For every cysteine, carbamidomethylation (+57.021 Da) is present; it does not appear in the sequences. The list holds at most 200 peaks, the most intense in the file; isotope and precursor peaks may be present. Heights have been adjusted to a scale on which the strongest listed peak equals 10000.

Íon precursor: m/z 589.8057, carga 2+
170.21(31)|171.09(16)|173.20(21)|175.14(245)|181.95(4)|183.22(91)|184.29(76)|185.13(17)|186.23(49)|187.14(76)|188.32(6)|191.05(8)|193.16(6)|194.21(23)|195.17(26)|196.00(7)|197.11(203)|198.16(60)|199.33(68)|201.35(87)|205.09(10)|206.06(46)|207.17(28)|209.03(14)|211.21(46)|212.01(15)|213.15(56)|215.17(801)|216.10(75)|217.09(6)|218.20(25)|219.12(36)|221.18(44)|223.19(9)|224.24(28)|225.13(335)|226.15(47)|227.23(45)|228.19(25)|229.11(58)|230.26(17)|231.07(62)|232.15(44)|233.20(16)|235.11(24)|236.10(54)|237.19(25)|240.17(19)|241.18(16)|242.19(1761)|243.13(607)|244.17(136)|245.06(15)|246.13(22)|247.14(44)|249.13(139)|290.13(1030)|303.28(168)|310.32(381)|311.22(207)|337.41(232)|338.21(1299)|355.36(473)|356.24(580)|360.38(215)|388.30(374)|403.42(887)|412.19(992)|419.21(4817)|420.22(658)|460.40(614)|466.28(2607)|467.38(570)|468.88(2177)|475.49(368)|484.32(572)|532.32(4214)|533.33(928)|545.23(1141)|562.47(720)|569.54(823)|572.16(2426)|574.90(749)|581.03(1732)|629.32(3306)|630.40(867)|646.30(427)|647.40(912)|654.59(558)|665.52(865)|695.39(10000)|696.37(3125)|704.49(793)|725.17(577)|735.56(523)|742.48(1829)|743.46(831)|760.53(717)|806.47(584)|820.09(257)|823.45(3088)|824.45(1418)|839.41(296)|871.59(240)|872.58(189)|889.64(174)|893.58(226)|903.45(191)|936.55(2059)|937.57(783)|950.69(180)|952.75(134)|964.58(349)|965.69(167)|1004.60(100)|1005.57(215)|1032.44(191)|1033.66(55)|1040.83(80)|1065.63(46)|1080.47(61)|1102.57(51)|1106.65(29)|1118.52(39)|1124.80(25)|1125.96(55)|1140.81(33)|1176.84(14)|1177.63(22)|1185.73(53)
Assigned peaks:
175.14  y1+ +R
290.13  y2+ +D
419.21  y3+ +E
532.32  y4+ +I
695.39  y5+ +Y
823.45  y6+ +Q
412.19  y6++
936.55  y7+ +L
468.88  y7++
243.13  b2+ +EL
356.24  b3+ +L
484.32  b4+ +Q
647.40  b5+ +Y
760.53  b6+ +I
806.47  y6-NH3+
403.42  y6-H2O++
225.13  b2-H2O+
338.21  b3-H2O+
466.28  b4-H2O+
629.32  b5-H2O+
742.48  b6-H2O+
871.59  b7-H2O+
215.17  a2+
581.03  prec-H2O++
420.22  y3+ isotope
533.33  y4+ isotope
696.37  y5+ isotope
824.45  y6+ isotope
937.57  y7+ isotope
Proposed sequence: ELLQYIEDR (confidence 0.99)
Calculated mass: 1177.5979 Da | Error: -0.9 ppm | Explained intensity: 70% | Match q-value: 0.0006 | Protein match: Site-specific recombinase (NWMN_0592, A0A0H3K6K3) | Protein positions: 84-92 | Stretches of unproven order: E1-L2

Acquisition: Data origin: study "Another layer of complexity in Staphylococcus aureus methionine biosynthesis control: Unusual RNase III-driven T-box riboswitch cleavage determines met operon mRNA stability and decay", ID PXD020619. Source organism: Staphylococcus aureus subsp. aureus str. Newman. Sample conditions: strain: Newman; material: cells; medium: chemically defined medium without methionine; treatment: methionine addition after methionine deprivation; dose: 10 mM methionine. Protease: trypsin. MS2 resolution: low (0.5 m/z tolerance).